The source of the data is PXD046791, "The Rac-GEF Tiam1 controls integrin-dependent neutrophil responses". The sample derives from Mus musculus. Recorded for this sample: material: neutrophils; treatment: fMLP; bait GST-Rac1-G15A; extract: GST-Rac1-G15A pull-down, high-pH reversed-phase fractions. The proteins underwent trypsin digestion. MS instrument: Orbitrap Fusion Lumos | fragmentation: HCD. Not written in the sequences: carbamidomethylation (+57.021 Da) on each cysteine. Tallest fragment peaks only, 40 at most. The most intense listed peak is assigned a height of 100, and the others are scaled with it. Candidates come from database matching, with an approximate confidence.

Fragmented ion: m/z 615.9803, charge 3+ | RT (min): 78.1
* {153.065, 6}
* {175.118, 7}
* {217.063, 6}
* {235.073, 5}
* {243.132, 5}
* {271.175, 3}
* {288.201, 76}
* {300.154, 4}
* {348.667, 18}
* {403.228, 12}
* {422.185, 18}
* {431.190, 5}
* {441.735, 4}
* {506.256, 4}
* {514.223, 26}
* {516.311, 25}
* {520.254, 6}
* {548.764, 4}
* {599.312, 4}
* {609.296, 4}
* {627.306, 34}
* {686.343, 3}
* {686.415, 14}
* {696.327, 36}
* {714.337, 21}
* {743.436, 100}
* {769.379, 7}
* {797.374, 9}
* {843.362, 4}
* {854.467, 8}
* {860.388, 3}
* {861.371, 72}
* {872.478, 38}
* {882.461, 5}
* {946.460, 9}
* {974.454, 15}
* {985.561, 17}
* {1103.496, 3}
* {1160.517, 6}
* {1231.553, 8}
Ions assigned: 175.118 y1 +R, 288.201 y2 +I, 403.228 y3 +D, 516.311 y4 +L, 686.415 y6 +AV, 743.436 y7 +G, 872.478 y8 +E, 985.561 y9 +L, 514.223 b4, 627.306 b5 +I, 714.337 b6 +S, 861.371 b7 +M[+15.9949], 431.190 b7^2+, 974.454 b8 +L, 1103.496 b9 +E, 1160.517 b10 +G, 1231.553 b11 +A, 271.175 y2-NH3, 854.467 y8-H2O, 609.296 b5-H2O, 696.327 b6-H2O, 348.667 b6-H2O^2+, 797.374 b7-CH4SO, 843.362 b7-H2O, 422.185 b7-H2O^2+, 599.312 a5, 686.343 a6, 946.460 a8, 217.063 int(SM[+15.9949]-H2O), 235.073 int(SM[+15.9949]), 243.132 int(EI), 300.154 int(LEG)
Suggested sequence: [+27.9949]-ERAEISM[+15.9949]LEGAVLDIR [likely, 80%]
Precursor neutral mass: 1844.919 Da